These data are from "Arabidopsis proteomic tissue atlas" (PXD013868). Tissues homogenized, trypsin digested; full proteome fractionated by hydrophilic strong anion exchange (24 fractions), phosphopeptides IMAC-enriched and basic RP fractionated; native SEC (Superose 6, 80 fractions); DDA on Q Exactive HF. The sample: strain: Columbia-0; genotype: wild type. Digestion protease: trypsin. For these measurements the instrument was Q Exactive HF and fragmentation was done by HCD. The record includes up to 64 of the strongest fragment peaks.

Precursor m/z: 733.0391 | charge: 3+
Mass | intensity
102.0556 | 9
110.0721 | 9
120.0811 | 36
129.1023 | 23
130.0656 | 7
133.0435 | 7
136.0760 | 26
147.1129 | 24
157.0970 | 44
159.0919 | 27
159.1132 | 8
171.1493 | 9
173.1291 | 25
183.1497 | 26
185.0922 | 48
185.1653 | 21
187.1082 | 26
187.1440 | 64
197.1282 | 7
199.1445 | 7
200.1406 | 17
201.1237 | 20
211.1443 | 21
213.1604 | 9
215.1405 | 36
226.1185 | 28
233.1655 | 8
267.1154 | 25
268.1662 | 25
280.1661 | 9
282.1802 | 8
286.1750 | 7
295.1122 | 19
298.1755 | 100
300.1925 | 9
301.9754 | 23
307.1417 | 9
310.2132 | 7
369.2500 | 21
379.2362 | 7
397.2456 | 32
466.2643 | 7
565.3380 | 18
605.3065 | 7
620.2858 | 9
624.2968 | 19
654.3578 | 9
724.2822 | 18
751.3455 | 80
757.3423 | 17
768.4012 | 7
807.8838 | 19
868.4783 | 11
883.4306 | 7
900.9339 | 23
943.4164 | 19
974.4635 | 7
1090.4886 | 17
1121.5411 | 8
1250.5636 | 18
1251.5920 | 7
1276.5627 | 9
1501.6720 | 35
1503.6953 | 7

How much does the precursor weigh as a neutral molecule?
2196.095 Da, which is the difference m/z − 1.00728 multiplied by 3.

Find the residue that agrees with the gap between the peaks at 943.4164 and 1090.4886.
The two peaks differ by 147.0722; this matches phenylalanine (F), residue mass 147.0684.

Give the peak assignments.
110.0721 → imm H
120.0811 → imm F
129.1023 → y1-H2O
133.0435 → imm C(cam)
147.1129 → y1
157.0970 → a2
159.0919 → imm W
159.1132 → int(VS-CO)
183.1497 → int(PL-CO)
185.0922 → b2
185.1653 → int(LV-CO)
187.1082 → int(VS)
211.1443 → int(PL)
213.1604 → int(LV)
226.1185 → int(PQ)
268.1662 → int(VSV-H2O)
280.1661 → b3-H2O
282.1802 → int(LVS-H2O)
286.1750 → int(VSV)
298.1755 → b3
300.1925 → int(LVS)
307.1417 → y2
310.2132 → int(PLV)
369.2500 → a4
379.2362 → b4-H2O
397.2456 → b4
466.2643 → b5-H2O
565.3380 → b6-H2O
620.2858 → y5
751.3455 → y11++
757.3423 → y6
807.8838 → y12++
900.9339 → y14++
943.4164 → y7
1090.4886 → y8
1276.5627 → y9
1501.6720 → y11

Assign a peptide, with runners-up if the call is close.
SPLVSVLPQWFWHQNAC[+57.0215]K [99%]

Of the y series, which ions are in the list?
y1, y2, y5, y6, y7, y8, y9, y11, y12 and y14.

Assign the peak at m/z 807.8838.
That's y12++ at m/z 807.8838, in other words the last 12 residues (LPQWFWHQNACK), charge 2+.